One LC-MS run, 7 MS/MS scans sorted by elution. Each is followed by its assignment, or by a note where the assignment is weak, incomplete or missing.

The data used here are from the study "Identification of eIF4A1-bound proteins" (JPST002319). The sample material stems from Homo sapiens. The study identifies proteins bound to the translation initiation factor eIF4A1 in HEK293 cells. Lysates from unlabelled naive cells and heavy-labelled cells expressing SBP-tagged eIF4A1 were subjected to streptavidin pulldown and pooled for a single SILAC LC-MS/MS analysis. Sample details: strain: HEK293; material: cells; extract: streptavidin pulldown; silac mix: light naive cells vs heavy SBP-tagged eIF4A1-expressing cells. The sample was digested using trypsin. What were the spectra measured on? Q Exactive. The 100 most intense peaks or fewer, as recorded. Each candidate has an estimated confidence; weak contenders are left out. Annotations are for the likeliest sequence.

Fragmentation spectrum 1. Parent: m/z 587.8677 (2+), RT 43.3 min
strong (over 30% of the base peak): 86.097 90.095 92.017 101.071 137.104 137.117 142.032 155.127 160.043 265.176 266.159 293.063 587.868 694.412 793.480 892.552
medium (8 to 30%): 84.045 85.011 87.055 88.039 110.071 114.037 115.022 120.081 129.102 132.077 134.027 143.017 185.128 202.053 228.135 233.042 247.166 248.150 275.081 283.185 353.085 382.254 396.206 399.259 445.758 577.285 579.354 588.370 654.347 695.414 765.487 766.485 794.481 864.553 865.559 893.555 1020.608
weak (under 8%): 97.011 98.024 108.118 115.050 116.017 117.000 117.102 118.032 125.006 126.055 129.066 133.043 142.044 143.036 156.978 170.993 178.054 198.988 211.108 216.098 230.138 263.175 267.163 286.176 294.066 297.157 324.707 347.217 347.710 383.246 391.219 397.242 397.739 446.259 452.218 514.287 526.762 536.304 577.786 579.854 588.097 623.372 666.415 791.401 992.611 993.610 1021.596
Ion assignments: 84.045 [imm E-H2O], 86.097 [imm L/I], 101.071 [imm Q], 137.117 [y1-H2O], 155.127 [y1], 263.175 [b2-NH3], 265.176 [y2-H2O], 266.159 [y2-NH3], 267.163 [y2-NH3 iso1], 283.185 [y2], 286.176 [LTA internal], 347.710 [b6²⁺], 382.254 [y3], 397.242 [b7²⁺], 579.354 [prec-NH3²⁺], 579.854 [prec-NH3²⁺ iso1], 587.868 [prec²⁺], 588.370 [prec²⁺ iso1], 623.372 [b5], 666.415 [a6], 694.412 [b6], 695.414 [b6 iso1], 765.487 [a7], 766.485 [a7 iso1], 793.480 [b7], 794.481 [b7 iso1], 864.553 [a8], 865.559 [a8 iso1], 892.552 [b8], 893.555 [b8 iso1], 992.611 [a9], 993.610 [a9 iso1], 1020.608 [b9]
Assignment: IR[+10.0083]ELTAVVQK[+8.0142], probability 0.99

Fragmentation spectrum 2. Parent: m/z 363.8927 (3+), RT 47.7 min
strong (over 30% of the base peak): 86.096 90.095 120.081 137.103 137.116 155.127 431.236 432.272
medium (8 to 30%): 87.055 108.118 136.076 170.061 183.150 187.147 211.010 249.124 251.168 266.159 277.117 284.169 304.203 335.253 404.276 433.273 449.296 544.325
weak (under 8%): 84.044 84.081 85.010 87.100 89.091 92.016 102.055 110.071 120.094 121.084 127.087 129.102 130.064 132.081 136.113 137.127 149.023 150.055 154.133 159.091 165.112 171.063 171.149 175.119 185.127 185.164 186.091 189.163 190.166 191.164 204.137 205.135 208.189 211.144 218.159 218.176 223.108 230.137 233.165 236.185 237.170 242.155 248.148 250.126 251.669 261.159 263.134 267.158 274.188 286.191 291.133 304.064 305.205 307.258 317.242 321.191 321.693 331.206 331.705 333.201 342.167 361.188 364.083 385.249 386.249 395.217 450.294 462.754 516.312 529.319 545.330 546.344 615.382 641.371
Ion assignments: 84.044 [imm E-H2O], 86.096 [imm L/I], 87.055 [imm N], 87.100 [imm L/I iso1], 102.055 [imm E], 120.081 [imm F], 121.084 [imm F iso1], 137.116 [y1-H2O], 155.127 [y1], 183.150 [PL-CO internal], 208.189 [a2], 211.144 [PL internal], 218.176 [b2-H2O], 233.165 [LF-CO internal], 236.185 [b2], 249.124 [FE-CO internal], 250.126 [FE-CO internal iso1], 261.159 [LF internal], 266.159 [y2-H2O], 277.117 [FE internal], 284.169 [y2], 307.258 [a3], 317.242 [b3-H2O], 321.191 [y5²⁺], 321.693 [y5²⁺ iso1], 335.253 [b3], 431.236 [y3], 432.272 [b4-NH3], 433.273 [b4-NH3 iso1], 449.296 [b4], 529.319 [b5-NH3], 544.325 [y4], 545.330 [y4 iso1], 546.344 [b5], 641.371 [y5]
Assignment: K[+8.0142]VVNPLFEK[+8.0142], probability 0.99

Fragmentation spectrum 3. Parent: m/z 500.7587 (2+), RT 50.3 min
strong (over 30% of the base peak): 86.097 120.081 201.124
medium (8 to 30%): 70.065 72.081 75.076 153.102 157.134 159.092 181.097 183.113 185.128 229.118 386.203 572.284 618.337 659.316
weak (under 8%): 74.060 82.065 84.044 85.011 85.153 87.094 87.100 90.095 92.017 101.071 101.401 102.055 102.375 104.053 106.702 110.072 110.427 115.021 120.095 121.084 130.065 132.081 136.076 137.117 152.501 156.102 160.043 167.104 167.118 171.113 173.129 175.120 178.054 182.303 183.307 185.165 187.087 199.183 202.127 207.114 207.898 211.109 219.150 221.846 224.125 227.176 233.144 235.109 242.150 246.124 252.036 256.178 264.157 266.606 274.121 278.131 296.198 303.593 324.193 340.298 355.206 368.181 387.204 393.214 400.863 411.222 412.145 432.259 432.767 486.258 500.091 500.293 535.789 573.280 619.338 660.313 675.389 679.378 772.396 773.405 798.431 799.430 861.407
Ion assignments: 72.081 [imm V], 84.044 [imm E-H2O], 86.097 [imm L/I], 87.100 [imm L/I iso1], 102.055 [a1], 159.092 [imm W], 167.118 [y1-H2O], 185.128 [y1], 201.124 [a2], 202.127 [a2 iso1], 211.109 [b2-H2O], 229.118 [b2], 242.150 [y2], 246.124 [SW-CO internal], 274.121 [SW internal], 278.131 [y5-NH3²⁺], 324.193 [b3-H2O], 386.203 [y4], 387.204 [ISW internal], 411.222 [b4-H2O], 572.284 [y5], 659.316 [y6], 660.313 [y6 iso1], 772.396 [y7], 773.405 [y7 iso1]
Assignment: EVISWGSGR[+10.0083], probability 0.99

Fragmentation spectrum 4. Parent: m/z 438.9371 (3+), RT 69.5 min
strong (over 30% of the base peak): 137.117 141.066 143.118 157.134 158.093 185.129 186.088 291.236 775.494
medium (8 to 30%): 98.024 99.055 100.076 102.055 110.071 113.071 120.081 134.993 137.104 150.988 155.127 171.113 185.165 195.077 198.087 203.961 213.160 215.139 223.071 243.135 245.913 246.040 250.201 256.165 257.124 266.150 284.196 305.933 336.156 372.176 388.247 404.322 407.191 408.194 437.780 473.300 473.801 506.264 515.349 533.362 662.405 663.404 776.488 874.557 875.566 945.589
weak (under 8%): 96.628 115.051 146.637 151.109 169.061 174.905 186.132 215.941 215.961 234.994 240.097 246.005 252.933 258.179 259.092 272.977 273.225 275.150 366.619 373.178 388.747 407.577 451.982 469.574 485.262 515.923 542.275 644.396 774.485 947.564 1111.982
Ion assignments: 102.055 [imm E], 137.117 [y1-H2O], 155.127 [y1], 158.093 [a2], 169.061 [b2-NH3], 186.088 [b2], 240.097 [b3-NH3], 256.165 [AAI internal], 257.124 [b3], 258.179 [y4-H2O²⁺], 273.225 [y2-H2O], 284.196 [IAV internal], 291.236 [y2], 372.176 [LEE internal], 373.178 [LEE internal iso1], 388.247 [y6²⁺], 388.747 [y6²⁺ iso1], 404.322 [y3], 473.300 [y8²⁺], 473.801 [y8²⁺ iso1], 485.262 [LEEL internal], 515.349 [y4-H2O], 533.362 [y4], 644.396 [y5-H2O], 662.405 [y5], 663.404 [y5 iso1], 775.494 [y6], 874.557 [y7], 875.566 [y7 iso1], 945.589 [y8]
Assignment: NAAIAVLEELK[+8.0142]K[+8.0142], probability 0.99

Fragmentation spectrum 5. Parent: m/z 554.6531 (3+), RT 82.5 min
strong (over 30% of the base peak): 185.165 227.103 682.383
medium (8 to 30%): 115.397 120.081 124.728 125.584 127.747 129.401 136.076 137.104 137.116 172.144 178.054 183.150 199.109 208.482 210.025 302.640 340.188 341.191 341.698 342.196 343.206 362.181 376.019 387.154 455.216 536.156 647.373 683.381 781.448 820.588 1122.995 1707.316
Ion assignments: 137.116 [y1-H2O], 185.165 [a2], 340.188 [PEL internal], 341.698 [y6²⁺], 342.196 [y6²⁺ iso1], 343.206 [y3], 455.216 [y4-NH3], 682.383 [y6], 683.381 [y6 iso1], 781.448 [y7]
Assignment: LVPELDTIVPLESTK[+8.0142], probability 0.60

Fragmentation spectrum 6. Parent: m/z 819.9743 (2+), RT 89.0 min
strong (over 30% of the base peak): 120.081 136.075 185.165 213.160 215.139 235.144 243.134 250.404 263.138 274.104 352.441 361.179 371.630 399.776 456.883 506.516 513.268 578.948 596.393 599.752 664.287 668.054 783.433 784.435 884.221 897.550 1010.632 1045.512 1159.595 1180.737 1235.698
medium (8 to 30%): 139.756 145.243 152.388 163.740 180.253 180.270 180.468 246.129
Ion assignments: 215.139 [a2], 243.134 [b2], 274.104 [SEG internal], 897.550 [y8], 1010.632 [y9], 1180.737 [y11]
Assignment: IESEGLLSLTTQLVK[+8.0142], probability 0.90

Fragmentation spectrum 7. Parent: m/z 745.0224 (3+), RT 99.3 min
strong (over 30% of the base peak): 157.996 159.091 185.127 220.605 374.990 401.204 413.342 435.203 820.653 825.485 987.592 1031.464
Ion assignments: 159.091 [imm W], 185.127 [b2], 401.204 [b4], 1031.464 [y9]
Assignment: LASEILM[+15.9949]QNWDAAMEDLTR[+10.0083], probability 0.35